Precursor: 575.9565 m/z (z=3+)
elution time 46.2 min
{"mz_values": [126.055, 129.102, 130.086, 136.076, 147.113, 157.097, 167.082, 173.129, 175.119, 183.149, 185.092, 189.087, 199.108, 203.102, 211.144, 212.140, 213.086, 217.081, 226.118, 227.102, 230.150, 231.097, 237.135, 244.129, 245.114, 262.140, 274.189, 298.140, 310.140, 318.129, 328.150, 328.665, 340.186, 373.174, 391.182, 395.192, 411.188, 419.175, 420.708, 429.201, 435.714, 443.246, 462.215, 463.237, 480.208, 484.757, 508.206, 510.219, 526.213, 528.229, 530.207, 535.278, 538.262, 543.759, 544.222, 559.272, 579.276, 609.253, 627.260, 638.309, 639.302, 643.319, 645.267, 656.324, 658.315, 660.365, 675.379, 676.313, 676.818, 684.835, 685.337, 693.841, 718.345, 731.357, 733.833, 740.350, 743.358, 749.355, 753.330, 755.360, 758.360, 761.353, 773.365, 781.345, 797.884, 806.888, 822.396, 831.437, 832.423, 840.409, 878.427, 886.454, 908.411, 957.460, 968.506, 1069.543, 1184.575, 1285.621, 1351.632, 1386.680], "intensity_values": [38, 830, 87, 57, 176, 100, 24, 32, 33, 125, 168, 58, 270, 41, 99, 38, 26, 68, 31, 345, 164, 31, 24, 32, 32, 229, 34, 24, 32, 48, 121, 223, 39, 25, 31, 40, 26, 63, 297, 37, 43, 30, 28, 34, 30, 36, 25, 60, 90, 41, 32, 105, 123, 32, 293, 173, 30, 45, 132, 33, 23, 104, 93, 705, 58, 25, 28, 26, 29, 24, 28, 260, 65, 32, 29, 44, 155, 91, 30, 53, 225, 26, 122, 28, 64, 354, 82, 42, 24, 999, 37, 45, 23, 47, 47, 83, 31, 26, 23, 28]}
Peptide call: IPETTDTKPSPPAEDK
Confidence: confident
Modifications: none; Error: +0.5 ppm; Explained intensity: 83%; Measured neutral mass: 1724.848 Da; Stretches of unproven order: none
Marked peaks:
  147.113 y1
  262.140 y2
  391.182 y3
  462.215 y4
  559.272 y5
  656.324 y6
  328.665 y6++
  743.358 y7
  840.409 y8
  420.708 y8++
  968.506 y9
  484.757 y9++
  1069.543 y10
  535.278 y10++
  1184.575 y11
  1285.621 y12
  643.319 y12++
  1386.680 y13
  693.841 y13++
  806.888 y15++
  538.262 y15+++
  211.144 b2
  340.186 b3
  758.360 b7
  886.454 b8
  129.102 y1-H2O
  130.086 y1-NH3
  244.129 y2-H2O
  245.114 y2-NH3
  373.174 y3-H2O
  638.309 y6-H2O
  822.396 y8-H2O
  684.835 y13-H2O++
  685.337 y13-NH3++
  749.355 y14-H2O++
  797.884 y15-H2O++
  639.302 b6-H2O
  740.350 b7-H2O
  183.149 a2
  157.097 internal-PS-CO
  167.082 internal-PS-H2O
  185.092 internal-PS
  189.087 internal-TD-CO
  199.108 internal-PE-CO
  203.102 internal-TT
  212.140 internal-TK-H2O
  213.086 internal-ET-H2O
  217.081 internal-TD
  227.102 internal-PE
  230.150 internal-TK
  231.097 internal-ET
  298.140 internal-PAE
  310.140 internal-PET-H2O
  318.129 internal-TTD
  328.150 internal-PET
  395.192 internal-PPAE
  419.175 internal-TTDT
  429.201 internal-PETT
  510.219 internal-PPAED
  544.222 internal-PETTD
  579.276 internal-PSPPAE

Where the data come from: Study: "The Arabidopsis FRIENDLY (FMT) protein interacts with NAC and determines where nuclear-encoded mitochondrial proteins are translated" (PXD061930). The sample is from Arabidopsis thaliana. Enzymatic digestion was performed using trypsin. Acquisition was done on Q Exactive Plus.